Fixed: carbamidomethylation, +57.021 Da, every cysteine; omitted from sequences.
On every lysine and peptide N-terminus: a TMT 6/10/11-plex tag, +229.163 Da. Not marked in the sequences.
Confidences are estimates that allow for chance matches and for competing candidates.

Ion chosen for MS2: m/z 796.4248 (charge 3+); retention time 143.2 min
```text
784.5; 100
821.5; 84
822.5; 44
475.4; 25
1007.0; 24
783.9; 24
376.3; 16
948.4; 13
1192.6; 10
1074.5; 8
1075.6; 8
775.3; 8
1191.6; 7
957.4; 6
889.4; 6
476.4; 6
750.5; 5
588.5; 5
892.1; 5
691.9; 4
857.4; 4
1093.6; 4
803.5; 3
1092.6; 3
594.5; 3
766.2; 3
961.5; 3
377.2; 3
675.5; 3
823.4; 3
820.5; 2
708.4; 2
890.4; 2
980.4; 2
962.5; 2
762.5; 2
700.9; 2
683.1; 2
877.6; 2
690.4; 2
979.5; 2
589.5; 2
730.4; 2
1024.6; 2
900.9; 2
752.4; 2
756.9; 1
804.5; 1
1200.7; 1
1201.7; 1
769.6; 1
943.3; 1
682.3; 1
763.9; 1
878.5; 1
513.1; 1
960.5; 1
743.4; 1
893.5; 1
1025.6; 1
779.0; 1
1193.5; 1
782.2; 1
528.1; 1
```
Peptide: YLDSIPPGQYM(+15.99)DSSLVK
Est. probability: 99%
Next best: none close
Molecular formula: C102[13C]8H173N21[15N]2O33S; Mass error: +1.2 ppm; Cleavages seen: 7 of 16; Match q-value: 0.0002; Protein match: Cyclin-dependent kinase 1 (CDK1, P06493); Protein's organism: Homo sapiens; Order not fixed by the main ion series: Y1-S4, P6-Q9, Y10-S13
Interpreted peaks: 821.5 (b_5), 822.5 (b_5+i), 475.4 (y_2), 783.9 (y_12^2), 376.3 (y_1), 948.4 (b_15-H2O^2 or b_15-NH3^2), 775.3 (y_12-H2O^2 or y_12-NH3^2), 476.4 (y_2+i), 588.5 (y_3), 803.5 (b_5-H2O), 594.5 (y_8^2), 377.2 (y_1+i), 675.5 (y_4), 708.4 (b_4), 589.5 (y_3+i), 804.5 (b_5-H2O+i)

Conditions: Source organism: Homo sapiens. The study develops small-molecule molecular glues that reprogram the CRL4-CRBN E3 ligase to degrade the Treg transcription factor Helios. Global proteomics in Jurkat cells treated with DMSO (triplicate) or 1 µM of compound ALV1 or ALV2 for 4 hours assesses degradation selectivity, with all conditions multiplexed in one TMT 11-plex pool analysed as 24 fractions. Conditions of this sample: run type: fraction series; strain: Jurkat; material: cells; health: T-cell acute lymphoblastic leukemia cell line; time: 4 hours; tmt channels: vehicle (DMSO) x3, ALV1 1 µM, ALV2 1 µM; fraction: 15. For digestion, trypsin was used. Setup: Orbitrap Fusion Lumos, CID. Fragments were measured at unit resolution, so match them within 0.5 m/z.